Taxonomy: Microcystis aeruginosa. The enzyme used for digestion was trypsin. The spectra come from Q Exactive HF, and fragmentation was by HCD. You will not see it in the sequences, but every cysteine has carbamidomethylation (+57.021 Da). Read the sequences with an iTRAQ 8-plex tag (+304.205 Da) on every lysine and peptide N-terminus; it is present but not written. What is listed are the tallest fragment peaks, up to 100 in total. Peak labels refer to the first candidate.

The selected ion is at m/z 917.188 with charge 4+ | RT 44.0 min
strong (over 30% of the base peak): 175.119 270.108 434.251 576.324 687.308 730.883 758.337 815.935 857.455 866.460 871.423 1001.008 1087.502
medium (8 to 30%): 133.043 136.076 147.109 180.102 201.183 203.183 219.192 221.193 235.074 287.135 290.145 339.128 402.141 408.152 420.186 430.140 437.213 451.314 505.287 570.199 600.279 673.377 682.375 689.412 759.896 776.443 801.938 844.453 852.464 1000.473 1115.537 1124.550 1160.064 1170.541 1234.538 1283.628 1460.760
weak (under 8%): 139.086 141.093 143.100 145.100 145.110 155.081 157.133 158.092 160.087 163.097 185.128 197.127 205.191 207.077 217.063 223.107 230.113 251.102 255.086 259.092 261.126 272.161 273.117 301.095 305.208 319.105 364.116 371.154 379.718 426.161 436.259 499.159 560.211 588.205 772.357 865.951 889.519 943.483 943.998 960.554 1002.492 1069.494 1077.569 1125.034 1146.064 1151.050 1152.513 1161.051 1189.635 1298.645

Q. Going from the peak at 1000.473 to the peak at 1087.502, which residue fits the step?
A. The gap equals 87.029 and corresponds to serine (S), which has a residue mass of 87.032.

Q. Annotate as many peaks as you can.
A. 133.043 C(cam) immonium, 136.076 Y immonium, 155.081 int(PG), 157.133 int(AL-CO), 158.092 y1-NH3, 175.119 y1, 185.128 int(AL), 217.063 int(M[Oxidation]S-H2O), 223.107 int(SY-CO), 235.074 int(M[Oxidation]S), 251.102 int(SY), 261.126 int(LM[Oxidation]), 270.108 int(PGD), 272.161 int(ALS), 273.117 y2-NH3, 290.145 y2, 301.095 int(CSA-H2O), 319.105 int(CSA), 364.116 int(M[Oxidation]SE), 371.154 int(TPGD), 420.186 y3-NH3, 426.161 int(YFD), 430.140 int(PGDC), 434.251 b1, 437.213 y3, 505.287 b2, 576.324 b3, 588.205 int(PGDCSA), 600.279 y4, 673.377 b10(2+), 687.308 y5, 689.412 b4, 730.883 b11(2+), 758.337 y6, 776.443 b5, 815.935 b13(2+), 857.455 b14-H2O(2+), 866.460 b14(2+), 871.423 y7, 889.519 b6, 943.483 b16(2+), 960.554 b7, 1000.473 y8, 1001.008 b17(2+), 1069.494 y9-H2O, 1087.502 y9, 1115.537 b19-H2O(2+), 1124.550 b19(2+), 1151.050 b20-H2O(2+), 1160.064 b20(2+), 1170.541 y10-CH4SO, 1189.635 b9, 1234.538 y10, 1283.628 y11-CH4SO, 1460.760 b11

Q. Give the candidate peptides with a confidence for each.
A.
1. EAALSIANDRN[Deamidated]GITPGDCSALM[Oxidation]SEIASYFDR, firm, 98%